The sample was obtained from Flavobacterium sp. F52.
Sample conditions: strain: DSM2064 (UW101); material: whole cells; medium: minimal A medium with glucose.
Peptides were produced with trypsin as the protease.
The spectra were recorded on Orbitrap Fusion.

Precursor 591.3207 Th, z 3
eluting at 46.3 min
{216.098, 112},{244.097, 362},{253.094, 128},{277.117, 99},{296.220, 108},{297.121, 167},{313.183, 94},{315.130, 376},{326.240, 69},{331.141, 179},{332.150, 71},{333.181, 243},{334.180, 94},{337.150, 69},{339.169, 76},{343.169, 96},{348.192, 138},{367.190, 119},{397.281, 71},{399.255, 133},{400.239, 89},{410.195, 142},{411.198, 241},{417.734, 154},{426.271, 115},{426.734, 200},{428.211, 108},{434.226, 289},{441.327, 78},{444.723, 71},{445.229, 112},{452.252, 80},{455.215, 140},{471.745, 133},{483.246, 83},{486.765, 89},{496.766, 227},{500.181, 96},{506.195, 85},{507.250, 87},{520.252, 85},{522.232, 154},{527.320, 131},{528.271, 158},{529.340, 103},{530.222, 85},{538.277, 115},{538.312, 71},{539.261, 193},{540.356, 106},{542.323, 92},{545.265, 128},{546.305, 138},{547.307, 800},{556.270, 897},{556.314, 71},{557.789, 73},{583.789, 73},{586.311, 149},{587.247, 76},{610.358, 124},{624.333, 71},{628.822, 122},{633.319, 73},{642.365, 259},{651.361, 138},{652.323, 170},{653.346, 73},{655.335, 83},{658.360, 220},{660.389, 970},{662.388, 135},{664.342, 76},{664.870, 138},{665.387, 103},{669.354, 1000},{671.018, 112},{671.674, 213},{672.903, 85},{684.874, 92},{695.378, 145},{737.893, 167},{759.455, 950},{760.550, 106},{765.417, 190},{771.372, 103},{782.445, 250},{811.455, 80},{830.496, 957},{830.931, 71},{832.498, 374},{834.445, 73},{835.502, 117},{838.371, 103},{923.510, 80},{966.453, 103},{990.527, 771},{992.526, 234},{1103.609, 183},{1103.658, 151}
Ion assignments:
a2: 216.098
b2: 244.097
b3-H2O: 297.121
b3: 315.130
int VLL: 326.240
int C[+57.0215]AV: 331.141
y3: 333.181
int AVLL: 397.281
b4-H2O: 410.195
int ALQI: 426.271
b4: 428.211
y4: 434.226
y9-H2O^2: 486.765
y5: 547.307
b5: 556.270
b6-NH3: 652.323
y6: 660.389
b6: 669.354
y7: 759.455
b7-NH3: 765.417
b7: 782.445
y8: 830.496
y9: 990.527
y10: 1103.609
Best candidate: NEALQILC[+57.0215]AVLLTGEK, probability 0.99
Molecular formula: C77H134N20O25S
Explained intensity: 51%
Cleavages seen: 12 of 15
Protein: UDP-N-acetylglucosamine 1-carboxyvinyltransferase (murA, A0ABY0M0L1)
Protein positions: 23-38